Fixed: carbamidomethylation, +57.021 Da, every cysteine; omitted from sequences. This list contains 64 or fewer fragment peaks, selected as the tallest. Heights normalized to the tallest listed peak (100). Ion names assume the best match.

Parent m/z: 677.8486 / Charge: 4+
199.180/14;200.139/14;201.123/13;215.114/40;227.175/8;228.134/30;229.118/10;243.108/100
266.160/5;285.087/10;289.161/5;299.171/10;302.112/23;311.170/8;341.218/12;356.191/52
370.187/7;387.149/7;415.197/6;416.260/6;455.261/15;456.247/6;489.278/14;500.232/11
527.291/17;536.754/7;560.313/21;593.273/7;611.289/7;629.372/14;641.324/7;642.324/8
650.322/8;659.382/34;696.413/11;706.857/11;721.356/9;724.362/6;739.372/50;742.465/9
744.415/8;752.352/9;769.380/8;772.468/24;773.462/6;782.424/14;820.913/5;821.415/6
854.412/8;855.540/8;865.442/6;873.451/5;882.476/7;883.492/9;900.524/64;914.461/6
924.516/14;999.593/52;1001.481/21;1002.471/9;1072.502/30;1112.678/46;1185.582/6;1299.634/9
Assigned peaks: a(2) 199.180, b(2) 227.175, internal-LGQ 299.171, internal-ILN 341.218, y(6) 2+ 370.187, internal-LWD 415.197, internal-DILN 456.247, y(4) 527.291, y(9) 2+ 536.754, b(6) 641.324, y(5) 642.324, y(11) 2+ 650.322, y(12) 2+ 706.857, y(6)-H2O 721.356, y(6) 739.372, b(8)-NH3 752.352, b(8) 769.380, y(14) 2+ 820.913, y(14) 2+ iso1 821.415, y(7) 854.412, b(9)-NH3 865.442, b(9) 882.476, y(8) 1001.481, y(9) 1072.502, y(10) 1185.582, y(11) 1299.634
Leading candidate: LLGQNDAGLWDILNIAFDPDHKDK
How sure: secure
Alternatives: nothing close
Modifications: none | Chemical formula: C122H186N32O38 | Theoretical neutral mass: 2707.3606 Da | Bond coverage: 14 of 23 | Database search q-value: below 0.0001 | Protein's organism: Phaeodactylum tricornutum | Measured neutral mass: 2707.365 Da

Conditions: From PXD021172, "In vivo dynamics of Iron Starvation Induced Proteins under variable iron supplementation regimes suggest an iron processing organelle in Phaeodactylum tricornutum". Material from Phaeodactylum tricornutum was analysed. Sample details: material: cells. Protein digestion was performed with trypsin. Run on Q Exactive Plus.